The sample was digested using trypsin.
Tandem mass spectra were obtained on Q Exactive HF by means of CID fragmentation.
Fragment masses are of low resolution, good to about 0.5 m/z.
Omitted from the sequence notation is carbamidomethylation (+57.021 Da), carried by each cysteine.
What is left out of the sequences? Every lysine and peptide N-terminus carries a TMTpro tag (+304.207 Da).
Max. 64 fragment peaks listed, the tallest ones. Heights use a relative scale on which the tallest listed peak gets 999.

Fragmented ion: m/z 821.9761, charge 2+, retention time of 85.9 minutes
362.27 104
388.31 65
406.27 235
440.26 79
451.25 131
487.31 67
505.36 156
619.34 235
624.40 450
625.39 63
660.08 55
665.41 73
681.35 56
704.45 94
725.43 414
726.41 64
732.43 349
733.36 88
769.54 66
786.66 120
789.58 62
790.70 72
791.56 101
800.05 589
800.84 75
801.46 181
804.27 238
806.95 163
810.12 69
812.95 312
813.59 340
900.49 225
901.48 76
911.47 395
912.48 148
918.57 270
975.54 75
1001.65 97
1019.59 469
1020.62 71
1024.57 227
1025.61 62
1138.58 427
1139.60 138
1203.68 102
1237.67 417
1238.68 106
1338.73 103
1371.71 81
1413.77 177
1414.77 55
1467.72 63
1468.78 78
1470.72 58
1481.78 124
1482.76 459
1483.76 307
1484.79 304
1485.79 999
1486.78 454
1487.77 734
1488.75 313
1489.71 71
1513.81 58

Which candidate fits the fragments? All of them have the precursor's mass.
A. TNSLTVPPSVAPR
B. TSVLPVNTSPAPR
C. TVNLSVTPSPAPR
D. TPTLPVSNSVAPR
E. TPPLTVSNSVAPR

It is C, TVNLSVTPSPAPR.

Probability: 0.99
Labelled peaks:
406.27  b1+
440.26  y4+
487.31  b2-H2O+
505.36  b2+
619.34  b3+
624.40  y6+
625.39  y6+ isotope
704.45  a4+
725.43  y7+
726.41  y7+ isotope
732.43  b4+
733.36  b4+ isotope
791.56  a5+
801.46  b5-H2O+
812.95  parent-H2O++
900.49  b6-H2O+
911.47  y9+
912.48  y9+ isotope
918.57  b6+
1001.65  b7-H2O+
1019.59  b7+
1020.62  b7+ isotope
1024.57  y10+
1025.61  y10+ isotope
1138.58  y11+
1139.60  y11+ isotope
1203.68  b9+
1237.67  y12+
1238.68  y12+ isotope
1371.71  b11+
1468.78  b12+